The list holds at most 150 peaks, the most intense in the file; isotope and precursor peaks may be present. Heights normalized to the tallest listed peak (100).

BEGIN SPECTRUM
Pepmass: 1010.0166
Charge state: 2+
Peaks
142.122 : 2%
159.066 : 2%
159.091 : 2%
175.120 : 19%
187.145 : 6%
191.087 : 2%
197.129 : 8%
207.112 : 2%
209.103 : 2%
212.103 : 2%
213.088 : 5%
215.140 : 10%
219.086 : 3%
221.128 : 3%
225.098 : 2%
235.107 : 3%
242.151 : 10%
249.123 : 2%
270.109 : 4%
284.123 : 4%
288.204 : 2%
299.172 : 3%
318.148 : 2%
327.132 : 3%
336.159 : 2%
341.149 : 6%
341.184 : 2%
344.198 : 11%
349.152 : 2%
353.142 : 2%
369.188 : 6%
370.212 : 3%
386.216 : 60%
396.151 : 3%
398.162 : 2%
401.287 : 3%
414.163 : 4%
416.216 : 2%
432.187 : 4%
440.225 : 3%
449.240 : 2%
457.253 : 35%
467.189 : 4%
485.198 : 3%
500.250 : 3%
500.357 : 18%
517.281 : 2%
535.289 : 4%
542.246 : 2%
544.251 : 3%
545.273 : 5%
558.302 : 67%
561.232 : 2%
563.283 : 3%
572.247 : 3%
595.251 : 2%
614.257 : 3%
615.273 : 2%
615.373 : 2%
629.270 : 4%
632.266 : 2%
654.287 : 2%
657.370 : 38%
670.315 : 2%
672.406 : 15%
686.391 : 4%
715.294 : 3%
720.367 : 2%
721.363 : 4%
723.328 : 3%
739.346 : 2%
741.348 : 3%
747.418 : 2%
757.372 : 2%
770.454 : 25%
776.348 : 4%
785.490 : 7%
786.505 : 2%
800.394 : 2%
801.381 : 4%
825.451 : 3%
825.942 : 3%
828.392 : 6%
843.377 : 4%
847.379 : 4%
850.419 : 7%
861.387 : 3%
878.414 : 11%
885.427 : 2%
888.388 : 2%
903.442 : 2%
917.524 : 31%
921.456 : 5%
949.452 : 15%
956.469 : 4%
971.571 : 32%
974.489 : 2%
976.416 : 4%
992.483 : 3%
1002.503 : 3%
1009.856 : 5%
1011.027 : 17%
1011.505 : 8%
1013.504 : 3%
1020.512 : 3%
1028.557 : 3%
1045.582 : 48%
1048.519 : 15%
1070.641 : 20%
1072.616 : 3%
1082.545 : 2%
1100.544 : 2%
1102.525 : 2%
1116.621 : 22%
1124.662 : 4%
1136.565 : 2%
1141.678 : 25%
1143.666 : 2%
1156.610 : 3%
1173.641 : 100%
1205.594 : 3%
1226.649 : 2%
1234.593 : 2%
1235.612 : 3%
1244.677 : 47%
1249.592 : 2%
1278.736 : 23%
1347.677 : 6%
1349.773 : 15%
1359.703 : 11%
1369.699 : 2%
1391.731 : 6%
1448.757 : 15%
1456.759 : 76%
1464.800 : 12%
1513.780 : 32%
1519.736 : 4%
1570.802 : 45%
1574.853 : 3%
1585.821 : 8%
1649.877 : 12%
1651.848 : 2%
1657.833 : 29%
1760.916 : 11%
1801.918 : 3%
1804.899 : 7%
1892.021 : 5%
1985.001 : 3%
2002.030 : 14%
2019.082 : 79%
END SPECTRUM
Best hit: LTFSGGPDAGAQFLVTAPNR
How sure: 0.99
Modified residues: none; Monoisotopic mass: 2018.0221 Da; Mass error: -1.7 ppm; Matched intensity: 57%; Protein match: phospholipase C (plcN1, A0ABY3YUT3); Protein positions: 525-544
Annotation: y1 +R (175.120); y3 +PN (386.216); y4 +A (457.253); y5 +T (558.302); y6 +V (657.370); y7 +L (770.454); y8 +F (917.524); y9 +Q (1045.582); y10 +A (1116.621); y11 +G (1173.641); y12 +A (1244.677); y13 +D (1359.703); y14 +P (1456.759); y15 +G (1513.780); y16 +G (1570.802); y17 +S (1657.833); y18 +F (1804.899); b2 +LT (215.140); b4 +FS (449.240); b6 +GG (563.283); b12 (1102.525); b13 +F (1249.592); y3-17 (369.188); y4-17 (440.225); y9-17 (1028.557); y11-17 (1156.610); y14-17(2+) (720.367); b2-18 (197.129); b3-18 (344.198); b6-18 (545.273); b9-18 (828.392); a2 (187.145); a6 (535.289); int FS-28 (207.112); int PN (212.103); int PD (213.088); int TF-28 (221.128); int FS (235.107); int TF (249.123); int GPD (270.109); int PDA (284.123); int TFS-18 (318.148); int GGPD (327.132); int TFS (336.159); int GPDA (341.149); int FSGG (349.152)

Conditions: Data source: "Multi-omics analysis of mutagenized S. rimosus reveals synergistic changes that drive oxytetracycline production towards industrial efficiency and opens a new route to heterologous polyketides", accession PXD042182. In terms of species, the sample is from Streptomyces rimosus subsp. rimosus. The sample: material: cells. Protease: trypsin. The instrument was Q Exactive HF. Charge deconvolution was applied to those fragments whose charge was readable.